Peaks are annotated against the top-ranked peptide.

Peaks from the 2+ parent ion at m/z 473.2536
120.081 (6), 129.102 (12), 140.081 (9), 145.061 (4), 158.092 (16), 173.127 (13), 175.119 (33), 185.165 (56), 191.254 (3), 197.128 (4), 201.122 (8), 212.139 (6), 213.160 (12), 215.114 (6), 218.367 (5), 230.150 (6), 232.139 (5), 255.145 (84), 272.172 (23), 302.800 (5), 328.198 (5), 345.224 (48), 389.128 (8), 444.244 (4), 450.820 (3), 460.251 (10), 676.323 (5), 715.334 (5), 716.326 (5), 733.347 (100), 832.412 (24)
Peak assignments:
175.12,y1 +R
232.14,y2 +G
345.22,y3 +L
460.25,y4 +D
676.32,y6 +SE
733.35,y7 +G
832.41,y8 +V
213.16,b2 +IV
158.09,y1-NH3
215.11,y2-NH3
328.20,y3-NH3
715.33,y7-H2O
716.33,y7-NH3
185.17,a2
145.06,GS internal
389.13,GSED internal
Leading candidate: IVGSEDLGR
Confidence in the match: firm, 99%
Mods: none | Elemental formula: C39H68N12O15 | Share of listed intensity explained: 64% | Cleavages seen: 7 of 8 | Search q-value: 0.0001 | Precursor neutral mass: 944.493 Da | Cleavage: one end was not made by the enzyme | Order taken from the database: S4-E5

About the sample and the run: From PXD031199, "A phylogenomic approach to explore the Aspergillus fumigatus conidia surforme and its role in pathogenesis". Trypsin shaving of the conidial surface of four Aspergillus species (A. fumigatus, A. fischeri, A. oerlinghausenensis, A. lentulus) in resting and swollen (4 h germinated) conidia. The aim is to find surface proteins unique to A. fumigatus. Three biological replicates per species. For digestion, trypsin was used. Note that the instrument was Q Exactive HF.